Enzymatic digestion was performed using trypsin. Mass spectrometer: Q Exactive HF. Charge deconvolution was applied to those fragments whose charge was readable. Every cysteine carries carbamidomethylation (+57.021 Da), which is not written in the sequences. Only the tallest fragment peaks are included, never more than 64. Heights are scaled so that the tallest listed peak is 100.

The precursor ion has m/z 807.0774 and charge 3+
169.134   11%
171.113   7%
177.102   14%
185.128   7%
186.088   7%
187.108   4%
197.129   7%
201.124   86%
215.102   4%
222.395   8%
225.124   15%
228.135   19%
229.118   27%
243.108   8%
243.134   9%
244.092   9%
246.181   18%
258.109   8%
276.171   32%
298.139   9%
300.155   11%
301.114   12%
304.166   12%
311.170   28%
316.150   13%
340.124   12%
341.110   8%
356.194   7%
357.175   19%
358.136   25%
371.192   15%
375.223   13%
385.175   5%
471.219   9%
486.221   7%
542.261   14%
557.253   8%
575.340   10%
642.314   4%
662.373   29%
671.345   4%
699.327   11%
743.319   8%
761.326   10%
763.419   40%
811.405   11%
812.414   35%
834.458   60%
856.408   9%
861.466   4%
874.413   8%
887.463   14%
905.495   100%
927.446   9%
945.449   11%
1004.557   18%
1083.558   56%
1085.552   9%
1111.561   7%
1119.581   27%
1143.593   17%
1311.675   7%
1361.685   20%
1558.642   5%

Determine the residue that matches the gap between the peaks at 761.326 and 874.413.
Spacing 113.087 -> leucine or isoleucine (L/I), residue mass 113.084.

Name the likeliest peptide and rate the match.
DLSSTADALALGGQDVAATSSLEVK (prob. 0.99)

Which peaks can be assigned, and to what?
- 171.113: int LG
- 185.128: int AL
- 186.088: int GQ
- 187.108: int DV-CO
- 201.124: a2
- 215.102: int DV
- 225.124: int LE-H2O
- 228.135: int LGG
- 229.118: b2
- 243.108: int GGQ
- 243.134: int LE
- 244.092: int QD
- 246.181: y2
- 258.109: int ADA
- 298.139: b3-H2O
- 300.155: int DAL
- 301.114: int GQD
- 316.150: b3
- 356.194: int LGGQ
- 357.175: int DVAA
- 358.136: int GGQD
- 371.192: int ADAL
- 375.223: y3
- 385.175: b4-H2O
- 486.221: b5-H2O
- 557.253: b6-H2O
- 575.340: y5
- 662.373: y6
- 743.319: b8-H2O
- 761.326: b8
- 763.419: y7
- 834.458: y8
- 856.408: b9-H2O
- 874.413: b9
- 905.495: y9
- 927.446: b10-H2O
- 945.449: b10
- 1004.557: y10
- 1119.581: y11
- 1143.593: y24-H2O++
- 1361.685: y14

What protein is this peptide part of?
Dynein light intermediate chain (BJF96_g6277, A0A2J8DYD2), residues 383 to 407.